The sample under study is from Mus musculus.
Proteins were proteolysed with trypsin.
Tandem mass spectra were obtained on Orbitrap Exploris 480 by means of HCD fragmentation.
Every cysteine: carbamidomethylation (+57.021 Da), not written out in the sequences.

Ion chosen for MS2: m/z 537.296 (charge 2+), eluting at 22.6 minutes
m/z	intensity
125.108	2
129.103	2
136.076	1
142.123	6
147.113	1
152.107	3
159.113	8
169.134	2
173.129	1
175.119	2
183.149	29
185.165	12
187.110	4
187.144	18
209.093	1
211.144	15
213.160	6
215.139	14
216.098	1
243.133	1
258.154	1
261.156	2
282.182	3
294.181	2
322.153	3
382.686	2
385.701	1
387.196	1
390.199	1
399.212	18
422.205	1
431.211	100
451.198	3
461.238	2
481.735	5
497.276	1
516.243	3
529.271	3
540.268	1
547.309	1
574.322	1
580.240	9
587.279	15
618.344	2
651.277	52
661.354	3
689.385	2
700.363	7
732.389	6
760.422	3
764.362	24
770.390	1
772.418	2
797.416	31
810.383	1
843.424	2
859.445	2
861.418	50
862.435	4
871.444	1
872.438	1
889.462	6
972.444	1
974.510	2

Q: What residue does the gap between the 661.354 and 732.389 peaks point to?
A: They sit 71.035 apart, and that matches alanine (A) (residue mass 71.037).

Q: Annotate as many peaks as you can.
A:
m/z 147.113: y1+ +K
m/z 261.156: y2+ +N
m/z 390.199: y3+ +E
m/z 461.238: y4+ +A
m/z 574.322: y5+ +I
m/z 661.354: y6+ +S
m/z 732.389: y7+ +A
m/z 974.510: y9+ +LE
m/z 213.160: b2+ +VL
m/z 129.103: y1-H2O+
m/z 843.424: y8-H2O+
m/z 185.165: a2+

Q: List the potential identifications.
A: VLEASIAENK
Probability correct: 99%
Probably co-isolated: SVEAAAELSAK (2+), giving b2+ 187.110, y5+ 547.309, y6+ 618.344, y7+ 689.385, y8+ 760.422, y9+ 889.462